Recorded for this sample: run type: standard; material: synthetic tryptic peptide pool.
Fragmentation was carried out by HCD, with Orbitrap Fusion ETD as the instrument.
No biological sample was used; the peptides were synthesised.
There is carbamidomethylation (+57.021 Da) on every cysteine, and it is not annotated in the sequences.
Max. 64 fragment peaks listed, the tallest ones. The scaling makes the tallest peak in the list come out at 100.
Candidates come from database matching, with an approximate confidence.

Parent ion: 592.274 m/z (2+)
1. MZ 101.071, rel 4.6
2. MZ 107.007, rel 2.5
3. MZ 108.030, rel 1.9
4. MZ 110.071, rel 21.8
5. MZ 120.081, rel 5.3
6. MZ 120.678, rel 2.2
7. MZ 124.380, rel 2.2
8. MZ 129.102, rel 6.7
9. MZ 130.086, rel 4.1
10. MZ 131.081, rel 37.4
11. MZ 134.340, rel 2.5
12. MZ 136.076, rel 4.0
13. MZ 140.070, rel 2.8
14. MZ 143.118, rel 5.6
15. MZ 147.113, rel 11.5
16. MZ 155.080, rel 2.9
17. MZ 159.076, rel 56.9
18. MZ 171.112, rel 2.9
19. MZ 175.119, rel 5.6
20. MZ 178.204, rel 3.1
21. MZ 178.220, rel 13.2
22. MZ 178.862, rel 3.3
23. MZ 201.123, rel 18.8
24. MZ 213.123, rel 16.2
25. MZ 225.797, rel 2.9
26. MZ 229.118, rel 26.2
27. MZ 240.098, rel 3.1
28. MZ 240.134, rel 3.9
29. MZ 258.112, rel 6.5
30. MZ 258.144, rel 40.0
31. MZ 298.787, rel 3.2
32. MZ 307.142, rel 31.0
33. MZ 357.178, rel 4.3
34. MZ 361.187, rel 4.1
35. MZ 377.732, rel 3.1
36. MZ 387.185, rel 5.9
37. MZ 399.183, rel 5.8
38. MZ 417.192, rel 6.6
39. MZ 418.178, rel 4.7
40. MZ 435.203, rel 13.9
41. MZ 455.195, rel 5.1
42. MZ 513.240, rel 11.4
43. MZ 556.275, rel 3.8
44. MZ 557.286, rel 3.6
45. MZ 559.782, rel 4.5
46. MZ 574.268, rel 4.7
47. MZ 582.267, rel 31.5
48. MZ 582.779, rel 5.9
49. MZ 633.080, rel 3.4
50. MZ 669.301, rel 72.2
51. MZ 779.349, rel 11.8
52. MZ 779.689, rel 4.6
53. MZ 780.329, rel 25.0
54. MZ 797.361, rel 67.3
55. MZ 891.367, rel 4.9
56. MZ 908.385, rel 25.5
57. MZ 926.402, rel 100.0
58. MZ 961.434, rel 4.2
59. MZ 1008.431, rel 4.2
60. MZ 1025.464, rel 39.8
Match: SAVEQSFQCK
P(correct): 99%
Mods: only the fixed ones
Chemical formula: C49H78N14O18S
Calculated monoisotopic mass: 1182.5339 Da
Matched intensity: 84%
Bond coverage: 8 of 9
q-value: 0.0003
Precursor neutral mass: 1182.533 Da
Termini: one end was not made by the enzyme
Labelled peaks:
  101.071 imm(Q)
  120.081 imm(F)
  129.102 y(1)-H2O
  130.086 y(1)-NH3
  131.081 a(2)
  143.118 int. AV-CO
  147.113 y(1)
  159.076 b(2)
  171.112 int. AV
  201.123 int. VE-CO
  229.118 int. VE
  240.098 int. EQ-H2O
  240.134 b(3)-H2O
  258.112 int. EQ
  258.144 b(3)
  307.142 y(2)
  357.178 int. VEQ
  387.185 b(4)
  399.183 y(6)(2+)
  417.192 y(3)-H2O
  418.178 y(3)-NH3
  435.203 y(3)
  455.195 y(7)-NH3(2+)
  513.240 y(8)(2+)
  582.267 y(4)
  669.301 y(5)
  779.349 y(6)-H2O
  780.329 y(6)-NH3
  797.361 y(6)
  908.385 y(7)-H2O
  926.402 y(7)
  1008.431 y(8)-NH3
  1025.464 y(8)